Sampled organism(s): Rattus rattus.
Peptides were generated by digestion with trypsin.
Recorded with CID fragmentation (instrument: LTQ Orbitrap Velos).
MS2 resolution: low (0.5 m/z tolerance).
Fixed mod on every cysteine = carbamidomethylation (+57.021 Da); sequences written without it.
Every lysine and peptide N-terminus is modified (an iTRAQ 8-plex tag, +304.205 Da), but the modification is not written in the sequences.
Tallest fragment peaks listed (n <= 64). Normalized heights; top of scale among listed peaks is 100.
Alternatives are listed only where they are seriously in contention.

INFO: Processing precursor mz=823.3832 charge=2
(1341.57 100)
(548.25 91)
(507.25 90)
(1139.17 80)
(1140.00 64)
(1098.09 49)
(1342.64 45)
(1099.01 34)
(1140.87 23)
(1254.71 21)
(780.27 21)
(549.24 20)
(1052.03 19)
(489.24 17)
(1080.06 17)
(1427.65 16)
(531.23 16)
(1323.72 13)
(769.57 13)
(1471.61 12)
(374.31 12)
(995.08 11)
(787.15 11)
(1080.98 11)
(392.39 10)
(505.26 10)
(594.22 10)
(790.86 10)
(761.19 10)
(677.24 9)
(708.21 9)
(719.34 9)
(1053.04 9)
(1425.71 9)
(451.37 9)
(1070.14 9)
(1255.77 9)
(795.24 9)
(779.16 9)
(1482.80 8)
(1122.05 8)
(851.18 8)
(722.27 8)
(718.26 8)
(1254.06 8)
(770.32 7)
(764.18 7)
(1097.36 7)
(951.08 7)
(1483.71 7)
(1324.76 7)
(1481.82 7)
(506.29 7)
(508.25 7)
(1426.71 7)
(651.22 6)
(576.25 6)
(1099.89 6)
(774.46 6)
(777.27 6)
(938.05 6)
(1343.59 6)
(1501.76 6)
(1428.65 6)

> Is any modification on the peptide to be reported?
Nope.

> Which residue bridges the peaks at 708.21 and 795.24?
Observed difference: 87.03. Matching residue: serine (S). Residue mass: 87.03.

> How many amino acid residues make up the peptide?
Residues: 13.

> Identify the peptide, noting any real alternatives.
#1 SDSGGSSSEPFER (confidence 99%)

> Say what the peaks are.
b1 at 392.39, y3 at 451.37, b2-H2O at 489.24, b2 at 507.25, b2 isotope at 508.25, y4-NH3 at 531.23, y4 at 548.25, y4 isotope at 549.24, b3-H2O at 576.25, b3 at 594.22, b4 at 651.22, y5 at 677.24, b5 at 708.21, y6 at 764.18, b6-H2O at 777.27, b6 at 795.24, y7 at 851.18, y11 at 1139.17, y11 isotope at 1140.00, y12 at 1254.71, y12 isotope at 1255.77, b12 at 1471.61

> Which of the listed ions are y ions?
y3, y4, y5, y6, y7, y11 and y12.